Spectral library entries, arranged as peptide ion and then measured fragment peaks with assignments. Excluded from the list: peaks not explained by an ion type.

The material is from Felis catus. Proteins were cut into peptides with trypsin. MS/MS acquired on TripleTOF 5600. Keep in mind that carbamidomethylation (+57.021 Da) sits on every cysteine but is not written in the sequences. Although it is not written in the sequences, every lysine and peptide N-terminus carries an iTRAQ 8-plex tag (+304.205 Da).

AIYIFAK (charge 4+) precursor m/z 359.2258
136.0756; 999 Imm-Y
376.2506; 823 b1
451.3165; 574 y1
489.3416; 413 b2
522.3525; 238 y2
305.2113; 172 intact tag
652.3940; 159 b3
348.2552; 158 a1
669.4111; 132 y3
521.3254; 26 y6-NH3(2+)
Chance of being right: 0.99

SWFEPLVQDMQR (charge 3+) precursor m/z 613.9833
776.3756; 999 y6
986.5103; 975 y8
392.2437; 867 b1
578.3246; 745 b2
434.2198; 725 y3
677.3047; 649 y5
854.4399; 643 b4
183.1501; 572 PL-CO internal
725.3936; 569 b3
889.4578; 492 y7
550.3301; 431 a2
211.1456; 375 PL internal
175.1200; 358 y1
549.2460; 328 y4
697.3969; 311 a3
660.2787; 240 y5-NH3
159.0911; 211 Imm-W
286.1523; 192 y2-NH3
343.1631; 160 VQD internal
277.1182; 138 FE internal
303.1822; 134 y2
826.4464; 121 a4
375.1363; 105 QDM internal
260.1050; 103 MQ internal
102.0551; 94 Imm-E
305.2124; 93 intact tag
232.1122; 92 MQ-CO internal
417.1924; 91 y3-NH3
553.3010; 88 PLVQD internal
310.2143; 80 PLV internal
364.2502; 77 a1
158.0937; 76 y1-NH3
228.1329; 73 VQ internal
659.2964; 65 y5-H2O
707.3802; 62 b3-H2O
104.0530; 59 Imm-M
Chance of being right: 0.99